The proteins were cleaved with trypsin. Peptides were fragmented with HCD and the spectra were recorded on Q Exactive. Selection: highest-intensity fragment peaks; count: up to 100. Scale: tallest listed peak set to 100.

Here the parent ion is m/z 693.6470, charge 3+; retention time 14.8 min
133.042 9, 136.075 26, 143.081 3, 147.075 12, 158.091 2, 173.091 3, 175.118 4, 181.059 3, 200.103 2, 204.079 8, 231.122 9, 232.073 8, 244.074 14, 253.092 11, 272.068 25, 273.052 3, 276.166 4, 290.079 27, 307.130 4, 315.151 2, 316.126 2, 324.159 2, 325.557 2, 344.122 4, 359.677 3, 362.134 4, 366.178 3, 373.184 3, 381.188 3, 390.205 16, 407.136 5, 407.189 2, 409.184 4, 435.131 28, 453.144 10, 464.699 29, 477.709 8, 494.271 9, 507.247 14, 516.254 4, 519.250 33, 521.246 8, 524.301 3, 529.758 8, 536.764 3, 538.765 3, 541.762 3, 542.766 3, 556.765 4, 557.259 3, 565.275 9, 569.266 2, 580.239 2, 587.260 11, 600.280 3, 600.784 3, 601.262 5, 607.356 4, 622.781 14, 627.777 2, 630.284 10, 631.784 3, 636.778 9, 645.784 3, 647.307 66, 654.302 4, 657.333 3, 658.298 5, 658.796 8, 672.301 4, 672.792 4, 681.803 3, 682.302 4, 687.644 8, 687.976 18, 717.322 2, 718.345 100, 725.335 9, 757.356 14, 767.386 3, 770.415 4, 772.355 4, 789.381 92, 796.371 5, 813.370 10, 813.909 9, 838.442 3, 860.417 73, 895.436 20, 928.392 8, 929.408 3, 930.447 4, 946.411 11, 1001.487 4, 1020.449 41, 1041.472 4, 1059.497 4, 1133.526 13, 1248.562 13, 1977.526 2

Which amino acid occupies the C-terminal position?
The residue is arginine (R).

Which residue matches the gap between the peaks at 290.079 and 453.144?
A gap of 163.065 fits tyrosine (Y), residue mass 163.063.

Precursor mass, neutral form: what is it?
The m/z less the proton mass (1.00728), all multiplied by 3, is 2077.919 Da.

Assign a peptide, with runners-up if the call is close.
EC(cam)YLKHDLC(cam)AAAQENTR
Certainty: firm

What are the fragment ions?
{"133.042": "Imm-C(cam)", "136.075": "Imm-Y", "143.081": "internal-AA", "158.091": "y1-NH3+", "175.118": "y1+", "200.103": "internal-AQ", "204.079": "internal-C(cam)A-CO", "232.073": "internal-C(cam)A", "253.092": "internal-HD", "272.068": "b2-H2O+", "276.166": "y2+", "290.079": "b2+", "315.151": "y5-H2O++", "324.159": "y5++", "359.677": "y6++", "366.178": "internal-HDL", "373.184": "y3-NH3+", "381.188": "internal-KHD", "390.205": "y3+", "407.189": "b6-H2O++", "435.131": "b3-H2O+", "453.144": "b3+", "464.699": "b7-H2O++", "494.271": "internal-LKHD", "519.250": "y4+", "521.246": "b8-H2O++", "565.275": "internal-C(cam)YLK", "601.262": "b9-H2O++", "630.284": "y5-NH3+", "636.778": "b10-H2O++", "645.784": "b10++", "647.307": "y5+", "672.301": "b11-H2O++", "672.792": "b11-NH3++", "687.644": "prec-H2O+++", "687.976": "prec-NH3+++", "718.345": "y6+", "757.356": "y13++", "772.355": "y7-NH3+", "789.381": "y7+", "813.370": "b6-H2O+", "813.909": "y14++", "860.417": "y8+", "895.436": "y15++", "928.392": "b7-H2O+", "946.411": "b7+", "1020.449": "y9+", "1041.472": "b8-H2O+", "1059.497": "b8+", "1133.526": "y10+", "1248.562": "y11+"}

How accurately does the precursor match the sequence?
Against the calculated m/z of 693.6509, the error is -5.7 ppm.